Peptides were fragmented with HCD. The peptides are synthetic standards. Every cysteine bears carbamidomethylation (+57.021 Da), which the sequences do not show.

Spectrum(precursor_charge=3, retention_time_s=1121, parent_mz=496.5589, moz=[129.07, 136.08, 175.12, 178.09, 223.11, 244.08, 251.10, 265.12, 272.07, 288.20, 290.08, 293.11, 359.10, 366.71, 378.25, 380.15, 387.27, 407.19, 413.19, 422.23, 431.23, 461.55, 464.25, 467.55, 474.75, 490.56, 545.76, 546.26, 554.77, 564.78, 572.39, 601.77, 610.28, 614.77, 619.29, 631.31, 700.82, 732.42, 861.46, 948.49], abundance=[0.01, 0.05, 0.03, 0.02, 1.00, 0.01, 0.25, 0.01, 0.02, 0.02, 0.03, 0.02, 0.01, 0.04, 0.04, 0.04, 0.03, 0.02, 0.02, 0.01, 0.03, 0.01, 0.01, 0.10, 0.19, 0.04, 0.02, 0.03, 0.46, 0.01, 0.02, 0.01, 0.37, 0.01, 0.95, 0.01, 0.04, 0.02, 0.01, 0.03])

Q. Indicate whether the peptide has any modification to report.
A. None to report.

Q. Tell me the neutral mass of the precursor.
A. (m/z − 1.00728) × 3 = 1486.655 Da.

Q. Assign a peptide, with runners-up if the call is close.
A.
1) SYECSECGKVIR [near certain]

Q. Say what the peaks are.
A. {"223.11": "a2", "619.29": "y10++", "554.77": "y9++", "610.28": "y10-H2O++", "251.10": "b2", "474.75": "y8++", "467.55": "y11+++", "136.08": "imm. Y", "490.56": "precursor-H2O+++", "700.82": "y11++", "366.71": "y6++", "380.15": "b3", "175.12": "y1", "546.26": "y9-NH3++", "290.08": "int EC", "387.27": "y3", "948.49": "y8", "431.23": "y7++", "413.19": "y10+++", "572.39": "y5", "732.42": "y6", "272.07": "int EC-H2O", "293.11": "int YE", "288.20": "y2", "545.76": "y9-H2O++", "265.12": "int YE-CO", "422.23": "y7-H2O++", "861.46": "y7"}